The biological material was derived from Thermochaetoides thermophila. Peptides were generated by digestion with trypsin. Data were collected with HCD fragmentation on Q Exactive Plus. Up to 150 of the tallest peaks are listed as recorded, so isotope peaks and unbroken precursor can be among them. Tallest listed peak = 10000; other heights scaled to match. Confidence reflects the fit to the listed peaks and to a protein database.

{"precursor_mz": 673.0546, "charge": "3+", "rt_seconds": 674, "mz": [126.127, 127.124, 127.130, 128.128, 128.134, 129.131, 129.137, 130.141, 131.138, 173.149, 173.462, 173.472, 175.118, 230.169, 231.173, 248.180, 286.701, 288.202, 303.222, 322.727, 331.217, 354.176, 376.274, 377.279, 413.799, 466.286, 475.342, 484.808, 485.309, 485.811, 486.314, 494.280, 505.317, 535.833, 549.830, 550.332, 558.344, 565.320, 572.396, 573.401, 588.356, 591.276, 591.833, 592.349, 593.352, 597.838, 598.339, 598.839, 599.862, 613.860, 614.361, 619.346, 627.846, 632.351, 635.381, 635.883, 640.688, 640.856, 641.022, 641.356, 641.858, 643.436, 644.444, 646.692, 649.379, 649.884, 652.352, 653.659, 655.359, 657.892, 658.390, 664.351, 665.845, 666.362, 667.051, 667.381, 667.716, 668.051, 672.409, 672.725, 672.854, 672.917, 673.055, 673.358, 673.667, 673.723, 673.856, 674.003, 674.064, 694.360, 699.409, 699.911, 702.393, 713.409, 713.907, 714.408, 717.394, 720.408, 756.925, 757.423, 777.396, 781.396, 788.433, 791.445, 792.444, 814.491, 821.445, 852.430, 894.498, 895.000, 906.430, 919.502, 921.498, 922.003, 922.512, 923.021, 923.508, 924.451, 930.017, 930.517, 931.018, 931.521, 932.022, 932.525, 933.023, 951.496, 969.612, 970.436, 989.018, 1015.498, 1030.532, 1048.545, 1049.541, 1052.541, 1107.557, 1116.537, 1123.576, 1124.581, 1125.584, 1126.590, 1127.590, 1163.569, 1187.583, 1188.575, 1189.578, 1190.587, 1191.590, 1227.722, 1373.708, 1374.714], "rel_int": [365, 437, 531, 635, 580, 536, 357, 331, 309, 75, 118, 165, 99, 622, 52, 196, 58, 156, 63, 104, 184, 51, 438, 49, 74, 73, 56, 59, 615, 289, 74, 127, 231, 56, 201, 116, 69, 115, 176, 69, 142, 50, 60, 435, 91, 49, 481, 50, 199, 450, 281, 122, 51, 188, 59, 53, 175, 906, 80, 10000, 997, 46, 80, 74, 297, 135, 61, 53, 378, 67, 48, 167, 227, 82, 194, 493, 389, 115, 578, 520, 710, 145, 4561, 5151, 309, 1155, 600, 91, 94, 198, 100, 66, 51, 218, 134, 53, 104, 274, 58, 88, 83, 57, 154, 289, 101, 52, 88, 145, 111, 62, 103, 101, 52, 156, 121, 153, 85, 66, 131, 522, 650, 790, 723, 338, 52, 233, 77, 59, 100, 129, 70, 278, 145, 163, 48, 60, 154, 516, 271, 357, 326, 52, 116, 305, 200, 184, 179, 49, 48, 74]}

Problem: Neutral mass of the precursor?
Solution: Applying (m/z − 1.00728) × 3 yields 2016.142 Da.

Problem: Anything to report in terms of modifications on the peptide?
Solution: Modified: yes (a TMT 6/10/11-plex tag on the N-terminus, a TMT 6/10/11-plex tag on K2 and a TMT 6/10/11-plex tag on K12).

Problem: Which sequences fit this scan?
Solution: [+229.1629]-GK[+229.1629]PIDEQAQSEK[+229.1629]
Probability: 0.99
Other candidates: none found

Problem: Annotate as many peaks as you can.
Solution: 376.274 y1; 505.317 y2; 592.349 y3; 720.408 y4; 791.445 y5; 919.502 y6; 1048.545 y7; 1163.569 y8; 1373.708 y10; 644.444 b2; 322.727 b2²⁺; 969.612 b5; 485.309 b5²⁺; 549.830 b6²⁺; 613.860 b7²⁺; 649.379 b8²⁺; 713.409 b9²⁺; 756.925 b10²⁺; 821.445 b11²⁺; 702.393 y4-H2O; 1030.532 y7-H2O; 667.051 precursor-H2O³⁺; 667.381 precursor-NH3³⁺; 673.055 precursor³⁺; 230.169 whole tag; 126.127 tag reporter; 127.124 tag reporter; 127.130 tag reporter; 128.128 tag reporter; 128.134 tag reporter; 129.131 tag reporter; 129.137 tag reporter; 130.141 tag reporter; 131.138 tag reporter; 231.173 whole tag+i; 377.279 y1+i; 485.811 b5²⁺+i; 486.314 b5²⁺+2i; 550.332 b6²⁺+i; 593.352 y3+i; 614.361 b7²⁺+i; 649.884 b8²⁺+i; 667.716 precursor-NH3³⁺+i; 668.051 precursor-NH3³⁺+2i; 713.907 b9²⁺+i; 714.408 b9²⁺+2i; 757.423 b10²⁺+i; 792.444 y5+i; 1049.541 y7+i; 1374.714 y10+i
Further peaks fit a co-eluting peptide: [+229.1629]-TYAEM[+15.9949]EK[+229.1629]/2 at m/z 673.36, with 494.280 b2; 565.320 b3; 652.352 y3; 694.360 b4; 781.396 y4; 852.430 y5; 970.436 b6; 1015.498 y6